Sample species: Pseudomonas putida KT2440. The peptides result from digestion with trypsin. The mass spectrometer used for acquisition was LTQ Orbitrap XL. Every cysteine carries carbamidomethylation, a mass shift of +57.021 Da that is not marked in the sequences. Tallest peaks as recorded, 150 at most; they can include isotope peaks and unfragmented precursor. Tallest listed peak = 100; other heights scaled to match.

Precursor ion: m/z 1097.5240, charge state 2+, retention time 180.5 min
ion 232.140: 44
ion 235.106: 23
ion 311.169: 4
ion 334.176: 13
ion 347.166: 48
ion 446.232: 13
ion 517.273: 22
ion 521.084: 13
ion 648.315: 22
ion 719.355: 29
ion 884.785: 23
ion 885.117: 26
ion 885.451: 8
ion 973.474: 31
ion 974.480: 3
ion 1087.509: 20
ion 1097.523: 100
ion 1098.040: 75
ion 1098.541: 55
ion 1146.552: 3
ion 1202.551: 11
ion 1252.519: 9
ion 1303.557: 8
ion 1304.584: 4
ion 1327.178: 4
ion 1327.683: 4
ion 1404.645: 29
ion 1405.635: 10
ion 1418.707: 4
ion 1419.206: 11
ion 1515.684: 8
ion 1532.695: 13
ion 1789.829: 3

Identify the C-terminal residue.
Arginine, written R.

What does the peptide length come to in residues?
Residues: 21.

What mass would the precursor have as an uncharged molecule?
2193.033 Da [(m/z − 1.00728) × 2].

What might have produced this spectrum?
{"SFVAGSLQTTDNPLDMAVN[Deamidated]GR": 0.99}

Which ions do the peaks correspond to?
y2 232.140; b2 235.106; b3 334.176; y3 347.166; y4 446.232; y5 517.273; y6 648.315; y9 973.474; y9 isotope 974.480; y10 1087.509; precursor++ 1097.523; y11 1202.551; y13 1404.645; y14-NH3 1515.684; y14 1532.695; y17 1789.829

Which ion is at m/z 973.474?
m/z 973.474 is assigned as y9, that is, the last 9 residues (PLDMAVNGR), charge 1+.